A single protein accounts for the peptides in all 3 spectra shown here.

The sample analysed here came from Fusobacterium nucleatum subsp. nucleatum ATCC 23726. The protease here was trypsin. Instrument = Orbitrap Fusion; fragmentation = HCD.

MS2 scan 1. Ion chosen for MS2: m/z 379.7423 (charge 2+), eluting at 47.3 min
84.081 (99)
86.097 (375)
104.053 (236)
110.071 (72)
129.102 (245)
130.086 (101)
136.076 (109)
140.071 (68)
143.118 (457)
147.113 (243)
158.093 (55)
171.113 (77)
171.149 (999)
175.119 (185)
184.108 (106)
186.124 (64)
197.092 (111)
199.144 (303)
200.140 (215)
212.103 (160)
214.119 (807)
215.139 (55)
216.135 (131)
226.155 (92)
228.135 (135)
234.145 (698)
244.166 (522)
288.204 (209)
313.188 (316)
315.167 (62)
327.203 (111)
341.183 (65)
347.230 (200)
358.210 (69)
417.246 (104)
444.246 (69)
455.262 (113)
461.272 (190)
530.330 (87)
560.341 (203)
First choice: VVVNISK
How sure: confident, 99%
Fragment annotation:
171.149  a2
214.119  VN internal
234.145  y2
86.097  imm. L/I
313.188  VVN internal
199.144  b2
129.102  y1-H2O
147.113  y1
200.140  NI-CO internal
560.341  y5
347.230  y3
461.272  y4
228.135  NI internal
216.135  y2-H2O
327.203  VNI internal
130.086  y1-NH3
84.081  imm. K-NH3
444.246  y4-NH3
186.124  VN-CO internal
315.167  NIS internal

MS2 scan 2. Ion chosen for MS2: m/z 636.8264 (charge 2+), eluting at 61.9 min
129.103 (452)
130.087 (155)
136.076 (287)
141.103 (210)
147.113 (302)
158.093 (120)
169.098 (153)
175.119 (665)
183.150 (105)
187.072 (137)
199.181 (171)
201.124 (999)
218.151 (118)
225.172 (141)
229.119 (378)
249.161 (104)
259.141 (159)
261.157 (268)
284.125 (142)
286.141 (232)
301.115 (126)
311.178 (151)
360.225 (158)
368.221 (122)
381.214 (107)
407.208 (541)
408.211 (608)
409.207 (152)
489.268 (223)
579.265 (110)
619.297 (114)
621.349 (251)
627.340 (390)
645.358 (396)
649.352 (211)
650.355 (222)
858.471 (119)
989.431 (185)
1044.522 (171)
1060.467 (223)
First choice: DLGENVGVEVNK
How sure: confident, 99%
Fragment annotation:
201.124  a2
129.103  y1-H2O
645.358  y6
229.119  b2
147.113  y1
261.157  y2
286.141  b3
489.268  y4
360.225  y3
130.087  y1-NH3
301.115  GEN internal
858.471  y8

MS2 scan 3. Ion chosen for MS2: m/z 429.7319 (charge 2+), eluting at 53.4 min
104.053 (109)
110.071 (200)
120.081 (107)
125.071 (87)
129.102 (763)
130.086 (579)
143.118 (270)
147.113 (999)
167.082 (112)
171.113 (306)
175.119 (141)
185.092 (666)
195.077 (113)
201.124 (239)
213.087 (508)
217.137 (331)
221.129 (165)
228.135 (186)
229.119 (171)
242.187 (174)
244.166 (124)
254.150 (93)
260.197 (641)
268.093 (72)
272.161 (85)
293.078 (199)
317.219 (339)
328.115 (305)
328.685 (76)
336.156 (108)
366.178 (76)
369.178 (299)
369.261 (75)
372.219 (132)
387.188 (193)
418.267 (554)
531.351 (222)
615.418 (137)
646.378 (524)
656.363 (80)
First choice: DPDITGIK
How sure: confident, 99%
Fragment annotation:
147.113  y1
129.102  y1-H2O
185.092  a2
260.197  y2
130.086  y1-NH3
418.267  y4
646.378  y6
213.087  b2
317.219  y3
171.113  GI internal
328.115  b3
143.118  GI-CO internal
201.124  y4-NH3++
531.351  y5
387.188  DITG internal
242.187  y2-H2O
229.119  DI internal
372.219  y7++
195.077  b2-H2O
254.150  ITG-H2O internal
272.161  ITG internal

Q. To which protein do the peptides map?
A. Alkaline shock response membrane anchor protein AmaP (HMPREF0397_1888, D5RFA3).

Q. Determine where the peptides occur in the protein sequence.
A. DPDITGIK (111-118), DLGENVGVEVNK (156-167), VVVNISK (168-174).

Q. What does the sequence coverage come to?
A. covered=27; length=206 residues; coverage=13%